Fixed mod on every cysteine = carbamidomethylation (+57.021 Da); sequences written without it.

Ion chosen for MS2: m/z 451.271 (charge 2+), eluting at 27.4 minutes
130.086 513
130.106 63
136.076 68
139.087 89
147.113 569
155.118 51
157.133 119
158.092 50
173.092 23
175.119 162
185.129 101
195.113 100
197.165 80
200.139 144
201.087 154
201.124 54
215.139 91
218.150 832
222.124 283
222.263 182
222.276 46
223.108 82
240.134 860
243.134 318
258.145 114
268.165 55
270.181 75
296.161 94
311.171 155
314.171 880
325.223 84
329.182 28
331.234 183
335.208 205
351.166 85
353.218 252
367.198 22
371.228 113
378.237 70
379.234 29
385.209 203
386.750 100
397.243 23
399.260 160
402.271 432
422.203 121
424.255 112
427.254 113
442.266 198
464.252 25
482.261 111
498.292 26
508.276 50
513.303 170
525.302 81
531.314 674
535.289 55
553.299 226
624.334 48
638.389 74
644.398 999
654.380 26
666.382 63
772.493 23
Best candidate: EKIEAIAK (secure)
Modified residues: none | Chemical formula: C40H72N10O13 | Calculated mass: 900.5280 Da | Share of listed intensity explained: 76% | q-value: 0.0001 | Measured neutral mass: 900.527 Da
Annotated peaks: 147.113 -> y1, 218.150 -> y2, 331.234 -> y3, 402.271 -> y4, 531.314 -> y5, 644.398 -> y6, 772.493 -> y7, 386.750 -> y7²⁺, 258.145 -> b2, 371.228 -> b3, 130.086 -> y1-NH3, 200.139 -> y2-H2O, 201.124 -> y2-NH3, 513.303 -> y5-H2O, 378.237 -> y7-NH3²⁺, 240.134 -> b2-H2O, 353.218 -> b3-H2O, 482.261 -> b4-H2O, 553.299 -> b5-H2O, 666.382 -> b6-H2O, 442.266 -> prec-H2O²⁺, 157.133 -> int AI-CO, 173.092 -> int EA-CO, 185.129 -> int AI, 201.087 -> int EA, 215.139 -> int IE-CO, 243.134 -> int IE, 296.161 -> int IEA-H2O, 314.171 -> int IEA, 385.209 -> int EAIA, 427.254 -> int IEAI

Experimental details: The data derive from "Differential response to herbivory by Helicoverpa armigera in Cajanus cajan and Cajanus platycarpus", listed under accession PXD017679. The sample analysed here came from Cajanus cajan. Conditions of this sample: material: leaf. The digestion used trypsin. The mass spectrometer used for acquisition was Q Exactive HF.